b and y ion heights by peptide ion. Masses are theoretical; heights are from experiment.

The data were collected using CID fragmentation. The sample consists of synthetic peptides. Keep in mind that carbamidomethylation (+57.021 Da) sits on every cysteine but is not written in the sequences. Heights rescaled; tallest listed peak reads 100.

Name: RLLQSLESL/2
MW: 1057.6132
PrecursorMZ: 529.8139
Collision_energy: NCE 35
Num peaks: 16
219.134 45 y2+
270.192 3 b2+
348.177 15 y3+
356.229 3 b6++
383.277 11 b3+
420.751 15 b7++
461.261 4 y4+
464.267 74 b8++
511.335 60 b4+
548.293 14 y5+
598.367 9 b5+
676.351 7 y6+
711.451 45 b6+
789.435 2 y7+
840.494 100 b7+
927.526 25 b8+

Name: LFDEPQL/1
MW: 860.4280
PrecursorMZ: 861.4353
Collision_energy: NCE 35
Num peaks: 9
260.160 1 y2+
357.213 100 y3+
376.187 2 b3+
486.256 4 y4+
505.229 7 b4+
601.283 3 y5+
602.282 4 b5+
730.341 24 b6+
748.351 4 y6+

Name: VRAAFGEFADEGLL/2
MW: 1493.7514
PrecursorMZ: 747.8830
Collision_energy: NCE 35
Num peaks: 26
245.186 2 y2+
256.177 1 b2+
302.207 3 y3+
398.251 3 b4+
431.250 3 y4+
532.762 3 b10++
545.319 6 b5+
546.277 5 y5+
597.283 4 b11++
602.341 4 b6+
617.314 14 y6+
625.794 28 b12++
682.336 100 b13++
698.349 2 y13++
731.383 10 b7+
764.383 5 y7+
878.452 8 b8+
893.425 2 y8+
949.489 12 b9+
950.447 9 y9+
1064.516 9 b10+
1097.515 4 y10+
1193.559 10 b11+
1239.589 2 y12+
1250.580 10 b12+
1363.664 2 b13+

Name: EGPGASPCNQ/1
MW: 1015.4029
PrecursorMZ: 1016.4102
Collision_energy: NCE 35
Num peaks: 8
421.150 3 y3+
518.203 100 y4+
605.235 28 y5+
676.272 2 y6+
733.293 1 y7+
756.298 1 b8+
830.346 44 y8+
870.341 3 b9+

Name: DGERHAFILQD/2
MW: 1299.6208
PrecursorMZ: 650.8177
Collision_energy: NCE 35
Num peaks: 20
262.103 9 y2+
333.651 1 b6++
375.187 13 y3+
407.186 14 b7++
458.199 3 b4+
463.728 38 b8++
488.271 5 y4+
500.272 4 y8++
520.270 30 b9++
564.793 2 y9++
584.299 100 b10++
593.304 37 y10++
595.258 6 b5+
635.340 8 y5+
666.295 12 b6+
706.377 2 y6+
813.364 27 b7+
843.436 3 y7+
926.448 52 b8+
1039.532 41 b9+

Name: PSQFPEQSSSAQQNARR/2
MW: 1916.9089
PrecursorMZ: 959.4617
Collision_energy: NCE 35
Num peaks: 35
313.151 20 b3+
402.257 4 y3+
460.219 27 b4+
509.263 4 y9++
516.300 3 y4+
552.779 1 y10++
557.272 7 b5+
616.808 67 y11++
644.359 4 y5+
681.329 4 y12++
686.314 24 b6+
729.856 100 y13++
772.417 4 y6+
803.390 59 y14++
814.373 12 b7+
843.454 19 y7+
867.419 24 y15++
872.406 15 b16++
901.405 32 b8+
910.935 43 y16++
930.486 27 y8+
988.437 3 b9+
1017.518 13 y9+
1075.469 5 b10+
1104.550 13 y10+
1146.506 3 b11+
1232.609 51 y11+
1274.565 4 b12+
1361.652 1 y12+
1402.623 7 b13+
1458.704 16 y13+
1516.666 3 b14+
1587.703 3 b15+
1605.773 3 y14+
1743.804 37 b16+

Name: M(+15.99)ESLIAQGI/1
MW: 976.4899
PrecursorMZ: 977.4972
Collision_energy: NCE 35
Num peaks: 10
364.117 3 b3+
388.219 2 y4+
477.201 9 b4+
501.303 13 y5+
590.285 51 b5+
614.387 8 y6+
661.323 42 b6+
701.419 14 y7+
789.381 100 b7+
846.403 57 b8+

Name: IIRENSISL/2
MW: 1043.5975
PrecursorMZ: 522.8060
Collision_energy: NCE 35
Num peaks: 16
219.134 48 y2+
227.175 2 b2+
332.218 2 y3+
357.201 1 b6++
383.277 5 b3+
413.743 6 b7++
419.250 1 y4+
457.259 37 b8++
512.319 2 b4+
626.362 4 b5+
662.336 2 y6+
713.394 11 b6+
818.437 8 y7+
826.478 100 b7+
913.510 13 b8+
931.521 1 y8+